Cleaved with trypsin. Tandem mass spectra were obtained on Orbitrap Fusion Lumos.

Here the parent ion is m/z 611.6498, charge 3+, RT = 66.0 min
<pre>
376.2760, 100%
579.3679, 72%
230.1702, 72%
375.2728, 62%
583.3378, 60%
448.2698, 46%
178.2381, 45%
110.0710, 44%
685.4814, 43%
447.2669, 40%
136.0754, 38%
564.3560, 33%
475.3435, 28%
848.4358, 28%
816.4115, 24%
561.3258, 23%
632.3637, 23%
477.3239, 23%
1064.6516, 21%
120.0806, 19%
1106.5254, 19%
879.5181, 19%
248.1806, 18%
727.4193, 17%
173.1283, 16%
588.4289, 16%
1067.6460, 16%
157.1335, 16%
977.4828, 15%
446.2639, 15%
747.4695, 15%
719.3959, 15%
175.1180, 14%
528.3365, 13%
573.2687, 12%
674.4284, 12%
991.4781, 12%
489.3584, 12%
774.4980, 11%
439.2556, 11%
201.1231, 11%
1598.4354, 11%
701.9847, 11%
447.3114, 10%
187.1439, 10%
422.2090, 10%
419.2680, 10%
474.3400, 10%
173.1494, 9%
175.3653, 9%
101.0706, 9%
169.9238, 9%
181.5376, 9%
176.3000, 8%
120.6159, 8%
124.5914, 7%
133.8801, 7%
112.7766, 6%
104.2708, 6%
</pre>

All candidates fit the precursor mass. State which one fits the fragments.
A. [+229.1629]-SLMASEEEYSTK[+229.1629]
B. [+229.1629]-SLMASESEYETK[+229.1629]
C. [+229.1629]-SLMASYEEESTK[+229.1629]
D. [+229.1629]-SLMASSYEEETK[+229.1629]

Option A. The b and y ions that match come to 10 for A, 6 for B, 6 for C and 5 for D.

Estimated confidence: very strong, 99%
Fragment assignments:
376.2760 → y1
230.1702 → intact tag
136.0754 → Imm-Y
564.3560 → y3
848.4358 → b6
561.3258 → b3
632.3637 → b4
477.3239 → y2
1106.5254 → b8
727.4193 → y4
977.4828 → b7
719.3959 → b5